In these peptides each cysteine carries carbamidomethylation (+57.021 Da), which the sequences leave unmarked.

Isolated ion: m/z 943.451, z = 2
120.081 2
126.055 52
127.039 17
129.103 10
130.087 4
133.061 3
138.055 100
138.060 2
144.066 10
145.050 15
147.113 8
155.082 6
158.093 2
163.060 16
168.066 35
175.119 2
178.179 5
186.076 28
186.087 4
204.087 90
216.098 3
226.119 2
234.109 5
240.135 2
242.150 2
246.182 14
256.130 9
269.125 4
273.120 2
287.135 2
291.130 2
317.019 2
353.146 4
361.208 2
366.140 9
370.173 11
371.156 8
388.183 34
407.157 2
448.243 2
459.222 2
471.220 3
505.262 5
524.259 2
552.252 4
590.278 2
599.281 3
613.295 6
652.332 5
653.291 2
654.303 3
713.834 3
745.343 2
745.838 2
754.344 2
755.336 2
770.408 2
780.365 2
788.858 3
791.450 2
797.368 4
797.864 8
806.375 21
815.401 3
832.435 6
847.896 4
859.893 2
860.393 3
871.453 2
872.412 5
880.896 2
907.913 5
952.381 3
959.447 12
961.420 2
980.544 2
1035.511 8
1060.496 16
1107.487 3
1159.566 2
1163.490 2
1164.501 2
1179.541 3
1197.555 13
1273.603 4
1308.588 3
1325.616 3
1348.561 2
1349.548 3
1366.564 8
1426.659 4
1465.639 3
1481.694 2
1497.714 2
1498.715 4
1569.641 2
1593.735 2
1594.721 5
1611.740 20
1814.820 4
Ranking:
- KELQAEATSSNNPGAPGTN - 90%
Formula: C76H124N24O32
Calculated mass: 1884.8813 Da
Backbone bonds with an ion: 9 of 18
Order not shown by the fragments: K1-A7, S9-N11, P13-G14
Annotation: 133.061 [y_1], 216.098 [y_2-18], 234.109 [y_2], 240.135 [b_2-18], 273.120 [y_3-18], 291.130 [y_3], 370.173 [y_4-18], 371.156 [y_4-17], 388.183 [y_4], 459.222 [y_5], 613.295 [y_7], 770.408 [b_7], 871.453 [b_8], 1159.566 [b_11], 1273.603 [b_12], 1481.694 [b_15-17], 1498.715 [b_15], 1611.740 [y_17-17]

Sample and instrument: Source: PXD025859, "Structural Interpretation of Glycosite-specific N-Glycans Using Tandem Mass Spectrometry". The sample: organism: Mus musculus; material: brain; treatment: untreated; extract: MAX glycopeptide enrichment. Cleavage enzyme: trypsin. Mass spectrometer: Orbitrap Fusion Lumos. Fragmentation method: HCD.